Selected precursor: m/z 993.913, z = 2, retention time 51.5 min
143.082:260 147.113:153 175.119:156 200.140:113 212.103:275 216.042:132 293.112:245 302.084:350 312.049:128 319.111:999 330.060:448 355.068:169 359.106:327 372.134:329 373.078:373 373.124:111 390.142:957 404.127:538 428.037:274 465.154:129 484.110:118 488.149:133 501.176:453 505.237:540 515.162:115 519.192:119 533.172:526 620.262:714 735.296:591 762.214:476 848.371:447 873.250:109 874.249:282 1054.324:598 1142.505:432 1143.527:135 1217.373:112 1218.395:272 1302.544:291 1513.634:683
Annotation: 175.119 y1 +R, 505.237 y4 +ENS, 620.262 y5 +D, 735.296 y6 +D, 848.371 y7 +I, 1142.505 y9 +FF, 1302.544 y10 +C(cam), 1513.634 y12 +PN, 143.082 b2 +AA, 372.134 int(PNC(cam))
Proposed peptide: AAESDPNC(cam)FFIDDENSR
How sure: secure
Modifications: carbamidomethylation on C8
Elemental formula: C82H119N23O33S
Theoretical neutral mass: 1985.8061 Da
Bonds covered: 9 of 16
Observed mass: 1985.811 Da
Residues whose order the peaks leave open: E3-D5, P6-N7, E14-S16

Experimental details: Phosphopeptide enrichment by HAMMOC; proteomics LC-MS/MS processed with MaxQuant. Digested with trypsin.